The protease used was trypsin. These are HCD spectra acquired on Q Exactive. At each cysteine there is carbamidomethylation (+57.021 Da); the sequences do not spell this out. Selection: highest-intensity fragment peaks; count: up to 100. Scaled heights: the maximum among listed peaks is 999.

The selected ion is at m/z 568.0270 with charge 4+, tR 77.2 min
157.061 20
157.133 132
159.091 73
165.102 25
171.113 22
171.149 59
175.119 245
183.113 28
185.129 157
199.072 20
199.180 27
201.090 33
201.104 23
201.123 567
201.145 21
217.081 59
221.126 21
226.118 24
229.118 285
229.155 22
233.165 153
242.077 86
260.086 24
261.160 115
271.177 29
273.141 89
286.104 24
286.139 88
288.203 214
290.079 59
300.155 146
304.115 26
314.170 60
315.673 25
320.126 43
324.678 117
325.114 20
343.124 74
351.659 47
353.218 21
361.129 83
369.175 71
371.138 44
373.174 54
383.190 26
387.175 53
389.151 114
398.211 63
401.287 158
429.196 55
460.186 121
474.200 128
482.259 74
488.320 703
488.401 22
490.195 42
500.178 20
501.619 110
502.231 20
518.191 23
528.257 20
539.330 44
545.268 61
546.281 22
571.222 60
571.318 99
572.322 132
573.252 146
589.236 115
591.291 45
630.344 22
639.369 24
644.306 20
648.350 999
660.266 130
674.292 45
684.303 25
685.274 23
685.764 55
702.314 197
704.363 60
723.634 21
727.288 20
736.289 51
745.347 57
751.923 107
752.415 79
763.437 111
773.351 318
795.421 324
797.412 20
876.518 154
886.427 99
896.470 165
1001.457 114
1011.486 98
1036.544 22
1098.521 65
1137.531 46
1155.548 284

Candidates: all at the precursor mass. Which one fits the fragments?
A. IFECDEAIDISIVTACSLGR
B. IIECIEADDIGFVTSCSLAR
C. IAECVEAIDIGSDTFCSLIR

C.

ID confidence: 99%
Matched peaks: a2 = 157.133, int. IG = 171.113, y1 = 175.119, int. SL-H2O = 183.113, b2 = 185.129, int. DT-H2O = 199.072, int. SL = 201.123, y3++ = 201.145, int. DT = 217.081, int. VE = 229.118, int. GSD-H2O = 242.077, int. GSD = 260.086, y2-NH3 = 271.177, int. SDT-H2O = 286.104, int. DIG = 286.139, y2 = 288.203, int. EC = 290.079, int. VEA = 300.155, int. SDT = 304.115, b3 = 314.170, y5-H2O++ = 315.673, y5++ = 324.678, int. ECV-H2O = 371.138, int. DIGS = 373.174, int. ECV = 389.151, y6++ = 398.211, y3 = 401.287, int. EAID = 429.196, int. AECV = 460.186, b4 = 474.200, y4 = 488.320, int. ECVE = 518.191, y5-H2O = 630.344, y5 = 648.350, b6-H2O = 684.303, b6 = 702.314, b7 = 773.351, y6 = 795.421, b8 = 886.427, y7 = 896.470, b9 = 1001.457, y8 = 1011.486, y9 = 1098.521, y10-H2O = 1137.531, y10 = 1155.548